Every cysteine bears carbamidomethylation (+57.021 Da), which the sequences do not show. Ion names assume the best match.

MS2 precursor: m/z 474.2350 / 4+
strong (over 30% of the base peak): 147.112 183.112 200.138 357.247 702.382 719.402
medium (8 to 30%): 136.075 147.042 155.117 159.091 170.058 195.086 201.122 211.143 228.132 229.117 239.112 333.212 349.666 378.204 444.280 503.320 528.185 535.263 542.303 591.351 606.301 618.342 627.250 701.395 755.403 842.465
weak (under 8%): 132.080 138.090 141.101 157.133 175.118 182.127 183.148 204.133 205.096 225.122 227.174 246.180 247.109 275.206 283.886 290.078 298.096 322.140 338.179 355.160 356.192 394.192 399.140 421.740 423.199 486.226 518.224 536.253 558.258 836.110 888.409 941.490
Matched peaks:
- y1, 147.112
- imm(W), 159.091
- b2-H2O, 183.112
- b2, 201.122
- y2, 246.180
- y3, 333.212
- b3, 338.179
- y7++, 378.204
- internal THC, 399.140
- internal HDAV, 423.199
- y5, 503.320
- internal THCE, 528.185
- y6, 618.342
- b5, 627.250
- y7, 755.403
- y8, 941.490
Proposed peptide: VTHCEVQVWHDAVSVK
Estimated confidence: 99%
Mods: only the fixed ones
Molecular formula: C83H128N24O25S
Monoisotopic mass: 1892.9203 Da
Precursor mass error: -5.0 ppm
Explained intensity: 29%
Cleavages seen: 10 of 15
Residues whose order the peaks leave open: V1-T2, C4-E5, V6-V8, A12-V13
Likely co-fragmented peptide: NLQFSPIK [z=2] - b2 228.132, b3 356.192, y3 357.247, y4 444.280, y5 591.351, y6 719.402

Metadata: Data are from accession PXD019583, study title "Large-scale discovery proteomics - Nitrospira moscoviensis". The origin of the sample is Nitrospira moscoviensis. Conditions of this sample: run type: fraction series; strain: M-1; genome: NZ_CP011801.1; material: cells; medium: NOB mineral salts medium with nitrite; setting: membrane bioreactor, steady state; extract: soluble protein fraction, high pH reversed-phase fractionated; fraction: high pH fraction 5. The sample was digested using trypsin. Spectra from Q Exactive.